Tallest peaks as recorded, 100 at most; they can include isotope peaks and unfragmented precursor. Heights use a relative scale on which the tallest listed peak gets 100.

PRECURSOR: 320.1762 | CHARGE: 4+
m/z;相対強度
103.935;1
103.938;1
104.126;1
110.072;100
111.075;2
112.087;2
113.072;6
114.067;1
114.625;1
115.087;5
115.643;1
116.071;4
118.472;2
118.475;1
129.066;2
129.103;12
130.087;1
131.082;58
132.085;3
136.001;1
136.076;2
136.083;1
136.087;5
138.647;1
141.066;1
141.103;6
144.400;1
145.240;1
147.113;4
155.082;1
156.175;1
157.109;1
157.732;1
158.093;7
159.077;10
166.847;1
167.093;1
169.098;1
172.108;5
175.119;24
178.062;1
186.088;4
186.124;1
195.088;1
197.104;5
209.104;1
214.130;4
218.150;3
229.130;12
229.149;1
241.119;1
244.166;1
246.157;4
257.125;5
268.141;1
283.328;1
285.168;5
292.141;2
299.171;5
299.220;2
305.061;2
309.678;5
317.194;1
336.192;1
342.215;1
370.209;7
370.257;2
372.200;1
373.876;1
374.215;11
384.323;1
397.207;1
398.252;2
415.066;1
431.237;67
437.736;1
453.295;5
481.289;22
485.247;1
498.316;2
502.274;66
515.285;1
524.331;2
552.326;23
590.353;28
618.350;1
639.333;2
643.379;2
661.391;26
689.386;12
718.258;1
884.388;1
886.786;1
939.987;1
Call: SAGRLPGHAGGAAR (very strong)
Modified residues: none
Precursor error: +0.6 ppm
Precursor neutral mass: 1276.676 Da
Peaks accounted for: 175.12 y1, 246.16 y2, 317.19 y3, 374.22 y4, 431.24 y5, 502.27 y6, 639.33 y7, 397.21 y9²⁺, 373.88 y12³⁺, 159.08 b2, 372.20 b4, 157.11 y1-H2O, 158.09 y1-NH3, 229.13 y2-NH3, 485.25 y6-NH3, 141.07 b2-H2O, 131.08 a2, 129.07 internal-AG, 155.08 internal-PG, 167.09 internal-GH-CO, 186.09 internal-AGG, 195.09 internal-GH, 209.10 internal-HA, 214.13 internal-GR, 257.13 internal-AGGA, 285.17 internal-AGR, 292.14 internal-PGH, 398.25 internal-AGRL, 110.07 immonium H, 112.09 immonium R-NH3, 111.08 immonium H 13C, 132.09 a2 13C

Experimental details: Organism of origin: Mus musculus. The protein sample was treated with trypsin for digestion. Mass spectrometer: Q Exactive HF. The peak lists were processed by MaxQuant, which moves fragments of known charge to their 1+ m/z.